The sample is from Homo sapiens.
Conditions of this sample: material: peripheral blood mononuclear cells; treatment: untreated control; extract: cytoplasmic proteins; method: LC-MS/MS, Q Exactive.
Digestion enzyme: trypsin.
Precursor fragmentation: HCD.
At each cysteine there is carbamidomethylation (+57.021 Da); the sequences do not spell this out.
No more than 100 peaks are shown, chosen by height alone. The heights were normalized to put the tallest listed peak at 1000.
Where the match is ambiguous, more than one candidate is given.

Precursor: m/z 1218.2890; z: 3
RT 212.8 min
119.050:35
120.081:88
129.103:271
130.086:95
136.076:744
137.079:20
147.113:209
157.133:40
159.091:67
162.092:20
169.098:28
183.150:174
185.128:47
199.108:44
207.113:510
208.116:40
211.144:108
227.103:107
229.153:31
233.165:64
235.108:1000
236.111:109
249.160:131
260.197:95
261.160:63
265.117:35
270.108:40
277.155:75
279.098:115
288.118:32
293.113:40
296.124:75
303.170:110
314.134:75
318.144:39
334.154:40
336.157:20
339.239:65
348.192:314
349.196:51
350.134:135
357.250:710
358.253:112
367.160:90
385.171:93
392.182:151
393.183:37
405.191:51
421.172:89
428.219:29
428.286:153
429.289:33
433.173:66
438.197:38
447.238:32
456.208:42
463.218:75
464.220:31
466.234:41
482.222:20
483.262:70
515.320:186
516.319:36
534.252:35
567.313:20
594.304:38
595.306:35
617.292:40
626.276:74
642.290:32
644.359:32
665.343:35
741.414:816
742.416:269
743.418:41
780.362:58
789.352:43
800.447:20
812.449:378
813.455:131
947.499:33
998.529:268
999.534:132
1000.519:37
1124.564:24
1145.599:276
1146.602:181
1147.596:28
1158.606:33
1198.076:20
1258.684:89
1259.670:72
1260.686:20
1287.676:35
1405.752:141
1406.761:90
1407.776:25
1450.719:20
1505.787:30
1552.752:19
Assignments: 147.113 y(1), 260.197 y(2), 357.250 y(3), 428.286 y(4), 515.320 y(5), 644.359 y(6), 741.414 y(7), 812.449 y(8), 998.529 y(9), 1145.599 y(10), 1258.684 y(11), 1405.752 y(12), 235.108 b(2), 348.192 b(3), 626.276 b(5), 1124.564 b(19)^2, 129.103 y(1)-18, 130.086 y(1)-17, 339.239 y(3)-18, 249.160 y(5)-18^2, 800.447 y(14)-18^2, 1505.787 y(26)-17^2, 780.362 b(7)-18, 207.113 a(2), 157.133 int(AL-28), 169.098 int(AP), 183.150 int(PL-28), 185.128 int(AL), 199.108 int(PE-28), 211.144 int(PL), 227.103 int(PE), 233.165 int(FI-28), 261.160 int(FI), 265.117 int(TY), 270.108 int(DAT-18), 277.155 int(LY), 279.098 int(YD), 288.118 int(DAT), 293.113 int(YE), 296.124 int(PES-18), 314.134 int(PES), 318.144 int(ATY-18), 334.154 int(FW), 336.157 int(ATY), 350.134 int(YDA), 385.171 int(APES), 392.182 int(LYD), 405.191 int(FWA), 447.238 int(IFW), 463.218 int(ALYD), 482.222 int(PESAP), 594.304 int(FIFW), 595.306 int(PESAPL), 120.081 immonium F, 136.076 immonium Y, 159.091 immonium W, 137.079 immonium Y iso1, 208.116 a(2) iso1, 236.111 b(2) iso1, 349.196 b(3) iso1, 358.253 y(3) iso1, 393.183 int(LYD) iso1, 429.289 y(4) iso1, 464.220 int(ALYD) iso1, 516.319 y(5) iso1, 742.416 y(7) iso1, 743.418 y(7) iso2, 813.455 y(8) iso1, 999.534 y(9) iso1, 1146.602 y(10) iso1, 1147.596 y(10) iso2, 1406.761 y(12) iso1, 1407.776 y(12) iso2
Peptide matches: {"YALYDATYETKESKKEDLVFIFWAPESAPLK": 0.99}
PTMs: none; Explained intensity: 90%; Measured neutral mass: 3651.845 Da; Order not shown by the fragments: Y1-A2, Y4-D5, A6-V19